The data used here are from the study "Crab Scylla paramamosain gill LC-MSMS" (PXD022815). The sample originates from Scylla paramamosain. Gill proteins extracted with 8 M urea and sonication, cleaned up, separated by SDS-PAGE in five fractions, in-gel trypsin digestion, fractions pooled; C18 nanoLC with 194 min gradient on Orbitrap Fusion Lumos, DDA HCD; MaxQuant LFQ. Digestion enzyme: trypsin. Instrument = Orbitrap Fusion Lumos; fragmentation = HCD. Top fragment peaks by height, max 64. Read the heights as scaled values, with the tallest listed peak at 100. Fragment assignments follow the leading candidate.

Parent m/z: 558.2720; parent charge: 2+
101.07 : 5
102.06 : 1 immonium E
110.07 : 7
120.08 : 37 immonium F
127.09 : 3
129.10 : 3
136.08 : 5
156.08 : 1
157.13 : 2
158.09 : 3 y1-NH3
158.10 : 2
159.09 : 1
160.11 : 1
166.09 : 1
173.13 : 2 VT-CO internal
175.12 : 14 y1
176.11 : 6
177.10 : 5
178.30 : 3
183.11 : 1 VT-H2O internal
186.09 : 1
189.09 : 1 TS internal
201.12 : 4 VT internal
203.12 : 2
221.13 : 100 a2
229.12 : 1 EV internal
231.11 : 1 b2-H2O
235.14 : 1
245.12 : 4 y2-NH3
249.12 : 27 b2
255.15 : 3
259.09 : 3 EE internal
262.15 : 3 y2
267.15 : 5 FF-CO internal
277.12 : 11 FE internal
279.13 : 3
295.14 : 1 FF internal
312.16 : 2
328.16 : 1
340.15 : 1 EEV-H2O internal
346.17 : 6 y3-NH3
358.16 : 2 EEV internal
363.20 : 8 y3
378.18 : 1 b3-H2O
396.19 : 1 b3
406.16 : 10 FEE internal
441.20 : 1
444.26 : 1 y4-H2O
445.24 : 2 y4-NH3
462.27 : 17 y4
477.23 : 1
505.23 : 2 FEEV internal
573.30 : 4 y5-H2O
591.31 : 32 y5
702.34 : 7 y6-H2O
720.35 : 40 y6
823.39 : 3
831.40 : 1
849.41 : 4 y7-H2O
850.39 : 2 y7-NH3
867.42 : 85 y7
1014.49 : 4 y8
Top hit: TFFEEVTSR, 99%
Modified residues: none
Formula: C50H74N12O17
Calculated mass: 1114.5295 Da
Error: -0.0 ppm
Backbone bonds with an ion: 8 of 8
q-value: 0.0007
Organism: Scylla paramamosain
Observed mass: 1114.529 Da